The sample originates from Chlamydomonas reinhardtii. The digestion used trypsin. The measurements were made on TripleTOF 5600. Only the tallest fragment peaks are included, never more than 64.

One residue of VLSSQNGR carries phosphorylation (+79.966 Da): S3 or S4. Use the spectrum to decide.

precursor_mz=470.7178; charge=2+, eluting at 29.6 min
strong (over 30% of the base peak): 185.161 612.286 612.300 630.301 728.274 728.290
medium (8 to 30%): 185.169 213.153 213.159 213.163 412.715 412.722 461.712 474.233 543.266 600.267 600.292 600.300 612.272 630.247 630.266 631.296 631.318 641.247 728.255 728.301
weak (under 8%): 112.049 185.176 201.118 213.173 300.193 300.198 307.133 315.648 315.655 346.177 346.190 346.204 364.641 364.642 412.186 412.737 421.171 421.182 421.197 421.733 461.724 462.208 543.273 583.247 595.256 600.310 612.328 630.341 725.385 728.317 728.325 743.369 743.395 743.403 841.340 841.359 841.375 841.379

The fragment evidence, b3 at 300.193 and y5 at 641.247, agrees with S4 but not with S3. Modification site S4, peptide VLSS[Phospho]QNGR.

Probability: 0.99
Annotation: 346.177 [y3 +NGR]; 474.233 [y4 +Q]; 641.247 [y5 +S[Phospho]]; 728.274 [y6 +S]; 364.641 [y6++]; 841.359 [y7 +L]; 421.182 [y7++]; 213.159 [b2 +VL]; 300.193 [b3 +S]; 595.256 [b5 +S[Phospho]Q]; 543.266 [y5-H3PO4]; 630.301 [y6-H3PO4]; 315.655 [y6-H3PO4++]; 743.369 [y7-H3PO4]; 185.161 [a2]; 421.733 [p-H3PO4++]; 461.712 [p-H2O++]; 462.208 [p-NH3++]